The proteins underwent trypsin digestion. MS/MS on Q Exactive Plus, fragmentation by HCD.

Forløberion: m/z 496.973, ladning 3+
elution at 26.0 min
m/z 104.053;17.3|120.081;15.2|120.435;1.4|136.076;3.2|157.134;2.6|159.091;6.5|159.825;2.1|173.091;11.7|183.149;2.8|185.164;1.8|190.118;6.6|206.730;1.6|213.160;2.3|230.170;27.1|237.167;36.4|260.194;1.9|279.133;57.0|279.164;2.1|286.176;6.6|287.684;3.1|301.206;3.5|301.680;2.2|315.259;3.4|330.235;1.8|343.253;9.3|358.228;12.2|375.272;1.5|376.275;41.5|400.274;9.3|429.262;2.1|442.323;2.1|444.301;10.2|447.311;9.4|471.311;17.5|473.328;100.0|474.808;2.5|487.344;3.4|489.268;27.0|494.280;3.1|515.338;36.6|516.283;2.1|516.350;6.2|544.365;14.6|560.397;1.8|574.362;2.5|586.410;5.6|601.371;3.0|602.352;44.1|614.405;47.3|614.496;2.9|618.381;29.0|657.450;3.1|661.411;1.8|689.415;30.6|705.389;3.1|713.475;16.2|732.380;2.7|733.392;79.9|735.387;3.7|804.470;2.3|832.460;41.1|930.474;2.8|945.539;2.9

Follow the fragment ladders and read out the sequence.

Precursor m/z 496.973 at 3+ works out to 1487.897 Da neutral mass.

The y ions, taken from the C-terminus, build up from water plus a proton (19.018):
y1 376.275: +357.257 = K(+229.16)
y2 473.328: +97.053 = P
y3 544.365: +71.037 = A
y4 657.450: +113.085 = L/I
Beyond the last y ion, up to the whole peptide (MH+): 831.45 = a gap that this step does not resolve

Stepping through the b ions from the N-terminus, beginning from a proton (1.007):
b1 358.228: +357.221 = Q with the terminal +229.16
b2 489.268: +131.040 = M
b3 602.352: +113.084 = L/I
b4 733.392: +131.040 = M
b5 832.460: +99.068 = V
b6 945.539: +113.079 = L/I
Gap between the last b ion and the whole peptide (MH+, less water): 525.35 = a gap that this step does not resolve

The peptide matched here is (tmt)-QMIMVLAPK(tmt); its mass is calculated as 1487.897 Da. The mass differences alone cannot distinguish L from I.

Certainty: 99%
Peak annotations:
- y1, 376.275
- y2, 473.328
- y2^2, 237.167
- y3, 544.365
- y4, 657.450
- b1, 358.228
- b2, 489.268
- b3, 602.352
- b4, 733.392
- b5, 832.460
- b6, 945.539
- a1, 330.235
- a3, 574.362
- a5, 804.470
- int(VL-CO), 185.164
- int(VL), 213.160
- imm. M, 104.053
- tag ion, 230.170